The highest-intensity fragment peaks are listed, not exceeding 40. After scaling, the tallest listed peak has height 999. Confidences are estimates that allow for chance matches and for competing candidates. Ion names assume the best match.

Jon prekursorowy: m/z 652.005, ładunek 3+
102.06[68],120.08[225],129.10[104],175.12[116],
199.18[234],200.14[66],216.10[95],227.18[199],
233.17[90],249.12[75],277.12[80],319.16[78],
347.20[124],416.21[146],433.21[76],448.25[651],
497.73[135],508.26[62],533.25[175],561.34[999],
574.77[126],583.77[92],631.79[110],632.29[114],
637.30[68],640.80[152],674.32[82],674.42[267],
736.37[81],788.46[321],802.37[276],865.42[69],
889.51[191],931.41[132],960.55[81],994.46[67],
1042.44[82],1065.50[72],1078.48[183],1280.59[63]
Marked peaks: 102.06 [E immonium], 175.12 [y1], 199.18 [int(IL-CO)], 216.10 [int(TN)], 227.18 [int(IL)], 319.16 [b5^2], 347.20 [y3], 433.21 [b7^2], 448.25 [y4], 497.73 [b8^2], 508.26 [b4], 533.25 [b9^2], 561.34 [y5], 574.77 [b10-H2O^2], 583.77 [b10^2], 631.79 [b11-H2O^2], 632.29 [b11-NH3^2], 637.30 [b5], 640.80 [b11^2], 674.42 [y6], 736.37 [b6], 788.46 [y7], 865.42 [b7], 889.51 [y8], 960.55 [y9], 994.46 [b8], 1065.50 [b9], 1280.59 [b11]
ID: NKQHEVEEATNILTATR
Chance of being right: 99%
Mods: none
Monoisotopic mass: 1952.9916 Da
Protein: Arf-GAP with coiled-coil, ANK repeat and PH domain-containing protein 2 (ACAP2, Q15057)
Location: 147-163
Species: Homo sapiens
Observed mass: 1952.993 Da

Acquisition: The sample analysed here came from Homo sapiens. Proteolysis was carried out with trypsin. Fragmentation mode: HCD.